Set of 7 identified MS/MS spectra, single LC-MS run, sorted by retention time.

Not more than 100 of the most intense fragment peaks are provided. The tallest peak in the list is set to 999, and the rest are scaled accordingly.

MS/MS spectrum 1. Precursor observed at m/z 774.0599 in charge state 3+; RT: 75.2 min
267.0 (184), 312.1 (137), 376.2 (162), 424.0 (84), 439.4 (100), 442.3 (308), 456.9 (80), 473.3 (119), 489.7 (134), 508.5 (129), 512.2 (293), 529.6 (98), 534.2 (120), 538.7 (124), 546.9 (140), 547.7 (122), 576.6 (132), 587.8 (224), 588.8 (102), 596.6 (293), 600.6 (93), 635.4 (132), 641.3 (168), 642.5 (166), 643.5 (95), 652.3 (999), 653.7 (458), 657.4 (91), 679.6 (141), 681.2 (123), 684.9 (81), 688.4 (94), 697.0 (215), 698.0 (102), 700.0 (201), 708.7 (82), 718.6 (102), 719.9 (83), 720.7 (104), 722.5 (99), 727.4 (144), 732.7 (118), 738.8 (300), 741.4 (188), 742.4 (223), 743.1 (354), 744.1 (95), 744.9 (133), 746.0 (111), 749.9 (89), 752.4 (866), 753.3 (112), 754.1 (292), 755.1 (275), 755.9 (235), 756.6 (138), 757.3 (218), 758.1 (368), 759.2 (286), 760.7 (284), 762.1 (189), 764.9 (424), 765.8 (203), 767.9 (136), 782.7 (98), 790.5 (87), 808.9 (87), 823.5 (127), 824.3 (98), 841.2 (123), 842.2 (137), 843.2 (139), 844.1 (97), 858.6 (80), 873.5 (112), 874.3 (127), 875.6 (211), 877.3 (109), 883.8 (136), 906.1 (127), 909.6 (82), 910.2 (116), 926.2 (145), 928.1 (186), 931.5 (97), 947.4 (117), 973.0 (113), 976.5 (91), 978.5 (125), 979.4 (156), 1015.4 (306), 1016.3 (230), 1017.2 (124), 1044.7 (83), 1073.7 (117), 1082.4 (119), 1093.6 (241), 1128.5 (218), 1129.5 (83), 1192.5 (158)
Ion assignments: 312.1 y2 +HR, 512.2 y4 +AE, 641.3 y5 +E, 841.2 y7 +SL, 1015.4 y9 +SS, 508.5 y9²⁺, 1128.5 y10 +L, 722.5 y13²⁺ +TDV, 652.3 b4, 877.3 b6 +PQ, 978.5 b7 +T, 1093.6 b8 +D, 1192.5 b9 +V, 653.7 b10²⁺ +L, 697.0 b11²⁺ +S, 1073.7 b18²⁺, 376.2 a2, 1016.3 y9 iso1, 1129.5 y10 iso1
Potential peptides: {"[+229.1629]-SSTFPQTDVLSSSLEAEHR": "near certain, 99%"}

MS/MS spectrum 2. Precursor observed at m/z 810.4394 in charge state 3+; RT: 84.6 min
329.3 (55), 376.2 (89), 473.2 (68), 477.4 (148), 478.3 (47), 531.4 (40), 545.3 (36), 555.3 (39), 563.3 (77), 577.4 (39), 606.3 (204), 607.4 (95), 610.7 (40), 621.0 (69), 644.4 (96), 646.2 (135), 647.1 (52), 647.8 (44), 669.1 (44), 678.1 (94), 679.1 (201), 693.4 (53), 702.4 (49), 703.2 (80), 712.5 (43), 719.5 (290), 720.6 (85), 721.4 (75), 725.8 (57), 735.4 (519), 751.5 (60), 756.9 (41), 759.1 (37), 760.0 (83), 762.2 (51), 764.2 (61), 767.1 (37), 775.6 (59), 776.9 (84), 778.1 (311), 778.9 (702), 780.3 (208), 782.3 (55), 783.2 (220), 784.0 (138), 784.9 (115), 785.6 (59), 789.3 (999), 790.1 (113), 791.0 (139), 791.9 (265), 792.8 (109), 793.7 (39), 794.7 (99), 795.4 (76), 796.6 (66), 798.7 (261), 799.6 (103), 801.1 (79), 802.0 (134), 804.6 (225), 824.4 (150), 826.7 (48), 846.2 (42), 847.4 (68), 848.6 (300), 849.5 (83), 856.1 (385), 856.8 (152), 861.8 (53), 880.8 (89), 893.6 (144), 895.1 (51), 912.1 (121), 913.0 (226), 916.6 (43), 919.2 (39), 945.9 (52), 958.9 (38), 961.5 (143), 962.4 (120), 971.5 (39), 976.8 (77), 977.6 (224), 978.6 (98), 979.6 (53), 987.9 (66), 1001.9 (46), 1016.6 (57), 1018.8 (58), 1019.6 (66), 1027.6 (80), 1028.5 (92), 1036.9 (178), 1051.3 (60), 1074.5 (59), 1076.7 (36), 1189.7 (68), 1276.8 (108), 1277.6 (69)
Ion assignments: 376.2 y1 +K[+229.1629], 477.4 y2 +T, 606.3 y3 +E, 719.5 y4 +L, 848.6 y5 +E, 961.5 y6 +L, 1189.7 y8 +DL, 1276.8 y9 +S, 893.6 y14²⁺, 329.3 b1 +[+229.1629]-V, 644.4 b4 +VSE, 1016.6 b8, 577.4 b9²⁺ +H, 621.0 b10²⁺ +S, 856.1 b14²⁺, 1027.6 b17²⁺ +LET, 702.4 y4-NH3, 804.6 prec-H2O³⁺, 478.3 y2 iso1, 607.4 y3 iso1, 720.6 y4 iso1, 849.5 y5 iso1, 1277.6 y9 iso1
Potential peptides: {"[+229.1629]-VVSEPAM[+15.9949]GHSDLLELETK[+229.1629]": "near certain, 99%"}

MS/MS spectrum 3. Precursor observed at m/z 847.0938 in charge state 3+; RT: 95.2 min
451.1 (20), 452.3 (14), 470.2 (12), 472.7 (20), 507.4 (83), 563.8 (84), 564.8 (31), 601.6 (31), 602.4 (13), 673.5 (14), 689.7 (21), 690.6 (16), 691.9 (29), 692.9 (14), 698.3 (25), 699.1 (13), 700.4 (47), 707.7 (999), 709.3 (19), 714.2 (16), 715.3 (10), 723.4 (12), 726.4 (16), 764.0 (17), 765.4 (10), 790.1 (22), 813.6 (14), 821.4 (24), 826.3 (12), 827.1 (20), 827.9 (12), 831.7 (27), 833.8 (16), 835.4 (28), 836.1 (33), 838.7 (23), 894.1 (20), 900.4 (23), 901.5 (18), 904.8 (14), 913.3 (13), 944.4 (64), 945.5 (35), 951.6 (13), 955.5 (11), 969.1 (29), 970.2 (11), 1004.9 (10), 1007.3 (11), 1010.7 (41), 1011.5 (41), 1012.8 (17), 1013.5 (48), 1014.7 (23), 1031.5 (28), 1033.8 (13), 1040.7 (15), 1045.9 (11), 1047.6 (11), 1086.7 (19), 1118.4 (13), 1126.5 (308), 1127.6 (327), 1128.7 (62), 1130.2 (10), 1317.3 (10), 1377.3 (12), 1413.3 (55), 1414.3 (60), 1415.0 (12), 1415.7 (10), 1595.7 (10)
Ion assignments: 700.4 y6, 944.4 y8 +PM[+15.9949], 472.7 y8²⁺, 1031.5 y9 +S, 707.7 y13²⁺, 900.4 b6, 1126.5 b8 +LL, 563.8 b8²⁺, 969.1 b16²⁺, 507.4 b7²⁺ or y9-H2O²⁺, 945.5 y8 iso1
Potential peptides: {"[+229.1629]-EELPSDLLPPTSSPM[+15.9949]PSPM[+15.9949]PR": "very likely, 90%"}

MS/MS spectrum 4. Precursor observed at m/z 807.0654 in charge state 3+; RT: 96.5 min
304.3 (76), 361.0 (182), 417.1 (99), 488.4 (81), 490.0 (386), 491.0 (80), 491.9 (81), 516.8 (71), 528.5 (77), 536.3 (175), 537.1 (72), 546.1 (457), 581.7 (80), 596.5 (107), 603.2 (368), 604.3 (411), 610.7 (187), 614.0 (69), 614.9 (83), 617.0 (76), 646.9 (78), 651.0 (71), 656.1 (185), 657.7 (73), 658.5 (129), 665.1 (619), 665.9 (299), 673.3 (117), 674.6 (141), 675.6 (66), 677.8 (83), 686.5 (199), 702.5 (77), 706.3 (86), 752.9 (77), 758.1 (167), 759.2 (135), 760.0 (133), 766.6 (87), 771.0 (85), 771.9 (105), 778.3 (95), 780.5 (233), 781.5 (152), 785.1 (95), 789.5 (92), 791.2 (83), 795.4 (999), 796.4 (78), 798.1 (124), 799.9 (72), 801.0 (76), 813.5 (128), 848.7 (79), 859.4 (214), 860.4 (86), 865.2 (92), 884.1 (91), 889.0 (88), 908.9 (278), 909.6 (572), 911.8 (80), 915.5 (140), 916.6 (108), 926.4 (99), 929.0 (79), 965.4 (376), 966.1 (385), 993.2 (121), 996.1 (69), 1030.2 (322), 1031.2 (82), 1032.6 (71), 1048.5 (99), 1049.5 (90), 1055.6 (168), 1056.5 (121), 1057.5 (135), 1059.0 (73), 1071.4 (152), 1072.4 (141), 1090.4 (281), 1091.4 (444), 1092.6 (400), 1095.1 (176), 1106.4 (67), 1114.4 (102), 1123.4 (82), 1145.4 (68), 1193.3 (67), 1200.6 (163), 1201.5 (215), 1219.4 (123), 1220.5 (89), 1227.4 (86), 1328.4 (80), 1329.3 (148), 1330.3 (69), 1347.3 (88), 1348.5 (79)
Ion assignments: 361.0 y3 +EGR, 490.0 y4 +E, 603.2 y5 +L, 1048.5 y9, 581.7 y11²⁺ +GG, 1219.4 y12 +G, 674.6 y13²⁺ +E, 752.9 y15²⁺ +GV, 604.3 b3 +[+229.1629]-TC[+57.0215]L, 915.5 b6 +PTL, 1071.4 b8 +GV, 1200.6 b9 +E, 657.7 b11²⁺ +GG, 686.5 b12²⁺ +G, 766.6 b13²⁺ +C[+57.0215], 859.4 b15²⁺ +EG, 1030.2 b18²⁺ +VLE, 1145.4 y11-NH3, 908.9 b16²⁺ or y18²⁺, 965.4 b17²⁺ or y19²⁺, 491.0 y4 iso1, 1220.5 y12 iso1
Potential peptides: {"[+229.1629]-TC[+57.0215]LPTLGVEGGGC[+57.0215]EGVLEEGR": "near certain, 99%"}

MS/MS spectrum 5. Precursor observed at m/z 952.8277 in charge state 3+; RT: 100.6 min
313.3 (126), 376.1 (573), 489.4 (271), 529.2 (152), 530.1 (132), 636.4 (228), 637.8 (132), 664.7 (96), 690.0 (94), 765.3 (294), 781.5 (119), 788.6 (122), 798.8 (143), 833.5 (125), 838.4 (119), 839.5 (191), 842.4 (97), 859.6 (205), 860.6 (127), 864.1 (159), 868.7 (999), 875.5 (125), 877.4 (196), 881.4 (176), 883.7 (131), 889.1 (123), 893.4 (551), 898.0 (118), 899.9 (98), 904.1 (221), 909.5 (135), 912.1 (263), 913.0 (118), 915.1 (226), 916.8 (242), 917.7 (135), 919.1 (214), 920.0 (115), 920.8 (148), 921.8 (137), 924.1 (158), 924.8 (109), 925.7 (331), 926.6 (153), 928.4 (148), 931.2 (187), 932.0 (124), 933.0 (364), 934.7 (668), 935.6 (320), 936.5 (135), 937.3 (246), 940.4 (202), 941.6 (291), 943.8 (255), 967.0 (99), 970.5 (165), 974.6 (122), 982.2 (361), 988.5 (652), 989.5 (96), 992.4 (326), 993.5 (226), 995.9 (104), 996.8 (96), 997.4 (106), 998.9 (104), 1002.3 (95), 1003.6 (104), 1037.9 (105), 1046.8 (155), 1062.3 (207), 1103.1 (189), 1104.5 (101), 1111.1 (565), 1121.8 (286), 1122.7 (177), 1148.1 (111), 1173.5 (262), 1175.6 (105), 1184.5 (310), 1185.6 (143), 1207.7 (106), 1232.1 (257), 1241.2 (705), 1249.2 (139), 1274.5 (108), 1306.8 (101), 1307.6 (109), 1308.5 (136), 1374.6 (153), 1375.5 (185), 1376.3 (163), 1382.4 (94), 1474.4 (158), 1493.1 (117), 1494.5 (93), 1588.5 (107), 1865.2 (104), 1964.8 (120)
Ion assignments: 376.1 y1 +K[+229.1629], 489.4 y2 +L, 636.4 y3 +M[+15.9949], 765.3 y4 +E, 893.4 y5 +Q, 992.4 y6 +V, 1382.4 y9 +NFE, 842.4 y12²⁺ +TAE, 934.7 y14²⁺ +GQ, 988.5 b8, 1173.5 b10 +GQ, 1274.5 b11 +T, 637.8 b11²⁺, 868.7 b15²⁺, 933.0 b16²⁺ +E, 982.2 b17²⁺ +V, 1046.8 b18²⁺ +Q, 1111.1 b19²⁺ +E, 1184.5 b20²⁺ +M[+15.9949], 1241.2 b21²⁺ +L, 1104.5 y7-NH3, 970.5 b8-H2O, 1175.6 b20-H2O²⁺, 1232.1 b21-H2O²⁺, 989.5 b8 iso1, 993.5 y6 iso1
Potential peptides: {"[+229.1629]-AIEASSTVGQTAENFEVQEM[+15.9949]LK[+229.1629]": "near certain, 99%"}

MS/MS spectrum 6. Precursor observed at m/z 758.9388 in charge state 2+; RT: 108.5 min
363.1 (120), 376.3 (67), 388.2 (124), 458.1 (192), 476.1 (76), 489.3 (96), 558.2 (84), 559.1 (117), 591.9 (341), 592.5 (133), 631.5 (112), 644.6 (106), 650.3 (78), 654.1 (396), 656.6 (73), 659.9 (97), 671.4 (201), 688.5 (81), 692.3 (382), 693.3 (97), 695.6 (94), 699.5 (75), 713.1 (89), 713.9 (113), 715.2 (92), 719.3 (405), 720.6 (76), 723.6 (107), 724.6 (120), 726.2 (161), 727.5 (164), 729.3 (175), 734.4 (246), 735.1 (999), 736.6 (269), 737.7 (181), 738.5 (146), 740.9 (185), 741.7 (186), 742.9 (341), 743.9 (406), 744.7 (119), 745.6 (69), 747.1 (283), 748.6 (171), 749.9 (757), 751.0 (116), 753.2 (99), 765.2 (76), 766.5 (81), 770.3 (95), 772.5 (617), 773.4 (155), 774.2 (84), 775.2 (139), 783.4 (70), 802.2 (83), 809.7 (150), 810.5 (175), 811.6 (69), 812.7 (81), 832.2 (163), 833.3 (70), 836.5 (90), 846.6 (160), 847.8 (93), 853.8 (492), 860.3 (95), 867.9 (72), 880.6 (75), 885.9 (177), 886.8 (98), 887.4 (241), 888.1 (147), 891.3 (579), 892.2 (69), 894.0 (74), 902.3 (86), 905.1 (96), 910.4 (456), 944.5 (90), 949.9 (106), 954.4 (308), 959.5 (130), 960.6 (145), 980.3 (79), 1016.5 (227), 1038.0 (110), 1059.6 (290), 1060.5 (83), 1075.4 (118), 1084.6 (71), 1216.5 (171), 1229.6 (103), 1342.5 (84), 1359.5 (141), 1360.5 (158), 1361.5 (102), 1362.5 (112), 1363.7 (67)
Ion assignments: 458.1 y4, 747.1 y6 +C[+57.0215]E, 846.6 y7 +V, 959.5 y8 +L, 1016.5 y9 +G, 1216.5 y11 +SL, 388.2 b2 +[+229.1629]-AS, 558.2 b4 +LG, 671.4 b5 +L, 770.3 b6 +V, 1059.6 b8 +C[+57.0215]E, 1229.6 b10 +IG, 729.3 y6-H2O, 749.9 prec-H2O²⁺, 1060.5 b8 iso1
Potential peptides: {"[+229.1629]-ASLGLVC[+57.0215]EIGLR": "very likely, 90%"}

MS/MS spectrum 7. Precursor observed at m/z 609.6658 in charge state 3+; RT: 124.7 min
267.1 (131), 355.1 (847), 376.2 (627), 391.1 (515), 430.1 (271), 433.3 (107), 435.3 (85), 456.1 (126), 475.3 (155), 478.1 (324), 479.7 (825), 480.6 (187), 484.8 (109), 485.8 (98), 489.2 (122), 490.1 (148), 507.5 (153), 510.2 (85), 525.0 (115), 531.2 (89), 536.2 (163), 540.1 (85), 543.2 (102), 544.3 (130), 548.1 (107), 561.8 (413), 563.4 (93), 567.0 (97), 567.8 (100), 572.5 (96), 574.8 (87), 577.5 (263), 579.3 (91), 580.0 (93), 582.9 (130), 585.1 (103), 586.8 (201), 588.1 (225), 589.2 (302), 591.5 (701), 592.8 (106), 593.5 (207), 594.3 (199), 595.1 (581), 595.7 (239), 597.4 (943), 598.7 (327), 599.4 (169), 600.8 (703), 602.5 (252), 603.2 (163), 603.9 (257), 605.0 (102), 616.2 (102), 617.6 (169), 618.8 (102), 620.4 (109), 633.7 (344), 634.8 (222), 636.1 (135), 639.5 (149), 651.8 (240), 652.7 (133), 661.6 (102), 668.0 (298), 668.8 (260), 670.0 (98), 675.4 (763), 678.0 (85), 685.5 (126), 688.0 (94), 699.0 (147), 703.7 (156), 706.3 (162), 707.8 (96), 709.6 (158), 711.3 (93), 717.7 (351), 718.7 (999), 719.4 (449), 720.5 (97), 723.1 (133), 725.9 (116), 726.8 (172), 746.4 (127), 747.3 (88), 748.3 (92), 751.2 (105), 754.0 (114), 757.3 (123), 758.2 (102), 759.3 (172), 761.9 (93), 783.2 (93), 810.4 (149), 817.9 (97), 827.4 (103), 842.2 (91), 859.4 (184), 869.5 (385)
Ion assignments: 391.1 y3 +SER, 478.1 y4 +S, 591.5 y5 +I, 706.3 y6 +D, 869.5 y7 +Y, 435.3 y7²⁺, 484.8 y8²⁺ +V, 746.4 b5, 859.4 b6 +L, 479.7 b7²⁺ +V, 561.8 b8²⁺ +Y, 675.4 b10²⁺ +DI, 718.7 b11²⁺ +S
Potential peptides: {"[+229.1629]-AQGIFLVYDISSER": "very likely, 90%"}

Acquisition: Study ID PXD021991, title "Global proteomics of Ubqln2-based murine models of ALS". Species listed for the study: Homo sapiens and Mus musculus. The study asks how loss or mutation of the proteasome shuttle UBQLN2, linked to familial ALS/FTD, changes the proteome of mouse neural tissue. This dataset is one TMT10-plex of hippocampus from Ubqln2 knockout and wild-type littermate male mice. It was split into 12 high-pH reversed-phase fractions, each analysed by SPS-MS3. Sample conditions: material: hippocampus; tmt channels: Ubqln2 knockout and wild type littermates mixed; method: TMT10-plex SPS-MS3, Orbitrap Fusion; fraction: 1. Digestion was done with trypsin. Fragment ions were generated by CID. Fragments were measured at unit resolution, so match them within 0.5 m/z.